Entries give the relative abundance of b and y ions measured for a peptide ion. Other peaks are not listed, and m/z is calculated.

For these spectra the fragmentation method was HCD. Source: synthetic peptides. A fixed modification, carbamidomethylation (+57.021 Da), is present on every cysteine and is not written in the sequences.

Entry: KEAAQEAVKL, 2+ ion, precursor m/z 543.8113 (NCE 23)
132.102 3 y1
258.145 4 b2
260.197 46 y2
329.182 3 b3
359.265 5 y3
364.682 5 b7++
400.219 4 b4
414.217 3 b8++
430.302 7 y4
478.264 15 b9++
528.278 4 b5
559.345 4 y5
657.320 9 b6
687.404 4 y6
728.357 15 b7
758.441 5 y7
827.426 100 b8
829.478 26 y8
955.521 6 b9
958.520 37 y9

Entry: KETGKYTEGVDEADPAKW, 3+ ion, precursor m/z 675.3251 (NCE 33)
205.097 19 y1
251.145 4 y4++
258.145 15 b2
333.192 74 y2
359.193 11 b3
404.229 11 y3
416.214 7 b4
469.235 4 b8++
497.746 7 b9++
501.282 100 y4
544.309 15 b5
547.280 7 b10++
604.793 19 b11++
616.309 7 y5
669.315 11 b12++
687.346 11 y6
704.833 4 b13++
707.372 7 b6
762.347 26 b14++
808.420 7 b7
816.389 7 y7
931.416 19 y8
937.463 7 b8
994.484 7 b9
1087.505 7 y10
1093.552 7 b10

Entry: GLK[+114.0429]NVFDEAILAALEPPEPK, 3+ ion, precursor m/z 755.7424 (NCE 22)
244.166 22 y2
413.251 3 b3
476.261 3 y9++
532.803 8 y10++
544.772 11 b9++
567.314 100 y5
601.314 27 b10++
626.362 9 b5
657.856 26 b11++
693.375 53 b12++
696.356 53 y6
728.893 62 b13++
773.430 4 b6
785.435 26 b14++
809.440 43 y7
849.957 40 b15++
880.477 47 y8
951.515 41 y9
1011.531 14 b18++
1064.599 16 y10
1088.537 15 b9
1201.621 22 b10
1314.705 4 b11
1456.779 3 b13
1698.906 4 b15